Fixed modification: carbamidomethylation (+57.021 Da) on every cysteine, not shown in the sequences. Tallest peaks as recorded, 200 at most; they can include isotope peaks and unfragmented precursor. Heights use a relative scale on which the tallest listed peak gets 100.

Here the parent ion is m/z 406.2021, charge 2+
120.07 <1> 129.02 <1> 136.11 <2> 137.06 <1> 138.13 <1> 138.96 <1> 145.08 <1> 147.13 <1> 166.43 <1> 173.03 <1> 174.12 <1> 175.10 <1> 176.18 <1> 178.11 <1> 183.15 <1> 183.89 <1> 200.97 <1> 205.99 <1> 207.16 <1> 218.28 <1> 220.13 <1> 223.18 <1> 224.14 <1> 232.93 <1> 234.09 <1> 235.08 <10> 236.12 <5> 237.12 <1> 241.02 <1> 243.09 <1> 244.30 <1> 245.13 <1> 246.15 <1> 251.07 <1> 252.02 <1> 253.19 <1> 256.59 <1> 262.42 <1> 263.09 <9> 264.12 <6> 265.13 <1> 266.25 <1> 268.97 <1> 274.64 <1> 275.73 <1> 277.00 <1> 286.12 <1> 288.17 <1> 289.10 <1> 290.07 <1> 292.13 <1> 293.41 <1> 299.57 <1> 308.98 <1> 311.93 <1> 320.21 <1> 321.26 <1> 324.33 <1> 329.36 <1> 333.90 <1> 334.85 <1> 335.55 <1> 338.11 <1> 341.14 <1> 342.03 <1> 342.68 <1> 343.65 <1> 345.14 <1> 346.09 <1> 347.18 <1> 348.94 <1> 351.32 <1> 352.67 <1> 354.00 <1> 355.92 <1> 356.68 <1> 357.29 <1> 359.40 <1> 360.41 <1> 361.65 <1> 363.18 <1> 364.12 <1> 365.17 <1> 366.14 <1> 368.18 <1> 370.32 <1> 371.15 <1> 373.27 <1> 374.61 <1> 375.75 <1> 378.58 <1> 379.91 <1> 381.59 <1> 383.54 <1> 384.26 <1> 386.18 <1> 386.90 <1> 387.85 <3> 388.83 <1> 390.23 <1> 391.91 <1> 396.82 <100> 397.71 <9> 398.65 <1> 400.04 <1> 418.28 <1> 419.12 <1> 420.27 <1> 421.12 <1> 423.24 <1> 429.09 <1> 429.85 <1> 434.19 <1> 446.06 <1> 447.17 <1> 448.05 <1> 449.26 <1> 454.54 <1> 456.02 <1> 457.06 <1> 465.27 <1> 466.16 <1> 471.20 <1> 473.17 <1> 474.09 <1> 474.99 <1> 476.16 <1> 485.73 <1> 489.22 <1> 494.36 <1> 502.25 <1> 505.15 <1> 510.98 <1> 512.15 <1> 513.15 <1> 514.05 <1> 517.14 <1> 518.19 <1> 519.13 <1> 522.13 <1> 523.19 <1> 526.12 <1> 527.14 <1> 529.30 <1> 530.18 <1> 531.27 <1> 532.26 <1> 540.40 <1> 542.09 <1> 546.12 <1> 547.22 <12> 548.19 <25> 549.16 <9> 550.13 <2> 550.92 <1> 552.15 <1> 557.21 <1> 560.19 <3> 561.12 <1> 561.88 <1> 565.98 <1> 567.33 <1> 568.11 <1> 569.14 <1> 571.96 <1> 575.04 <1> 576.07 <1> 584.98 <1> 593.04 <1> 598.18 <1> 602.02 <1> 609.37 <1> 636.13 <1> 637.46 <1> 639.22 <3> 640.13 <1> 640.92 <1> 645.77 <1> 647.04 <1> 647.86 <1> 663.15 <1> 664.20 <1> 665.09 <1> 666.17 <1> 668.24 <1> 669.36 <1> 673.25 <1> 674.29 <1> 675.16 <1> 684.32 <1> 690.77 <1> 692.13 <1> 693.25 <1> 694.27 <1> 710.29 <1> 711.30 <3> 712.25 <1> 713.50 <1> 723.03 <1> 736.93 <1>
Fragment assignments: 396.82 = prec-H2O²⁺; 639.22 = y_5; 640.13 = y_5 M+1
Call: TALM(diox)TSR, probability 40%

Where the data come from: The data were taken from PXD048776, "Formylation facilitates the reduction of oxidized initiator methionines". The biological material was derived from Escherichia coli. Experimental condition: method: C18 nanoLC, Orbitrap Fusion Lumos, positive mode, DDA CID. For digestion, trypsin was used. Fragmentation used: CID. Fragment m/z values are accurate only to about 0.5.